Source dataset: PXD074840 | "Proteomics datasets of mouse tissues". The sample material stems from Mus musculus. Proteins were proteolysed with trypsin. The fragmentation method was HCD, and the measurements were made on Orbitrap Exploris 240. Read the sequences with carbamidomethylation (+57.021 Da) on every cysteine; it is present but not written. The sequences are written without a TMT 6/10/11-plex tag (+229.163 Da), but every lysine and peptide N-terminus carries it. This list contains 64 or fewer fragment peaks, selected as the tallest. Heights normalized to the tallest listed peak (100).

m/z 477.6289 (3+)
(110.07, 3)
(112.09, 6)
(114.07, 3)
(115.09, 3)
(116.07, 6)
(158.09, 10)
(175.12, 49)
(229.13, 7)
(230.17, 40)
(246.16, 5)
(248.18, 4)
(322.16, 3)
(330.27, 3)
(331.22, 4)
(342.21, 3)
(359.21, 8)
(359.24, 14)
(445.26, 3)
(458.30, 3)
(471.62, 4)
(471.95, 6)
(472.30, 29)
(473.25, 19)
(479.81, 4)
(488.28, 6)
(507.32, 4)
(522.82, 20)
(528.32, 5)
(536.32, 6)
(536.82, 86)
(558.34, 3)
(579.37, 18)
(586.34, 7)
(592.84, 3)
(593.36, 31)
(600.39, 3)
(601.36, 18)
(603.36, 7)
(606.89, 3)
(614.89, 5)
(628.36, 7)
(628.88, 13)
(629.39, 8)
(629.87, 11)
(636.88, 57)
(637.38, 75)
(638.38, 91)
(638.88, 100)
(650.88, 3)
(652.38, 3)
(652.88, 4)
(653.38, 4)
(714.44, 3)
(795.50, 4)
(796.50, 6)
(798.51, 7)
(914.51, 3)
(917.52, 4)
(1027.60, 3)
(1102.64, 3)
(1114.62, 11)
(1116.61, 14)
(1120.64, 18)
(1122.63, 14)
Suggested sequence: ENLKEIAR, confident, 99%
Mods: only the fixed ones
Mass error: -0.7 ppm
Explained intensity: 40%
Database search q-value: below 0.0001
Order not shown by the fragments: none
Peak annotations:
112.09 → imm(R-NH3)
158.09 → y1-NH3
175.12 → y1
229.13 → y2-NH3
230.17 → cleaved tag
246.16 → y2
331.22 → a1
342.21 → y3-NH3
359.21 → b1
359.24 → y3
445.26 → a2
471.62 → parent-H2O³⁺
471.95 → parent-NH3³⁺
472.30 → b4²⁺
473.25 → b2
479.81 → y6²⁺
488.28 → y4
528.32 → y7-NH3²⁺
536.82 → b5²⁺
558.34 → a3
586.34 → b3
593.36 → b6²⁺
600.39 → int(LKE)
628.88 → b7²⁺
714.44 → int(NLKE)